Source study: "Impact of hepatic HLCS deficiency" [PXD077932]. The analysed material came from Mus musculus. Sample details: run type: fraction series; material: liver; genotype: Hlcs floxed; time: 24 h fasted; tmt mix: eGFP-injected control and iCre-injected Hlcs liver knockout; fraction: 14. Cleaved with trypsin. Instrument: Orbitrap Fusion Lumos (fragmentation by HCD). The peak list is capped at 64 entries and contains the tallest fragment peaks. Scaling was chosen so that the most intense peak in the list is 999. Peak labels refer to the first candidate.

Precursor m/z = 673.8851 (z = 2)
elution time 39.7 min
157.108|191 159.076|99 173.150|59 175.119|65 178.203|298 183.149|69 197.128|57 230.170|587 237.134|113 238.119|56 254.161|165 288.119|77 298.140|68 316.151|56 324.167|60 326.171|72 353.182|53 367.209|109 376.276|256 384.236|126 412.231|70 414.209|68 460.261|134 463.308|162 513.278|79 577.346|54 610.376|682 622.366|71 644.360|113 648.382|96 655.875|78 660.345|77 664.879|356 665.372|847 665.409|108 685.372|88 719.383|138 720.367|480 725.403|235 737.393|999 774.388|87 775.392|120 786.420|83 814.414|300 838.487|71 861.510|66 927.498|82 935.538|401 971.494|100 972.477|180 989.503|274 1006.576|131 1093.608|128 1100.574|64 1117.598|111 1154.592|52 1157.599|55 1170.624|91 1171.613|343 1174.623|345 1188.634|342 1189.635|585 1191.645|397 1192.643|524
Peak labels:
SA internal: 159.076
intact tag: 230.170
b2-NH3: 237.134
b2: 254.161
b3-NH3: 324.167
PID internal: 326.171
PSAP internal: 353.182
y1: 376.276
a4: 384.236
b4: 412.231
y2: 463.308
y3: 610.376
b6: 622.366
precursor-H2O++: 664.879
precursor-NH3++: 665.372
b7-H2O: 719.383
b7-NH3: 720.367
y4: 725.403
b7: 737.393
y5: 838.487
y6: 935.538
b9: 971.494
y7: 1006.576
y8: 1093.608
Peptide: RPSAPIDFSK(tmt) - 99%
Elemental formula: C58[13C]4H100N15[15N]O17
Explained intensity: 51%
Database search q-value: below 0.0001
Neutral mass: 1345.756 Da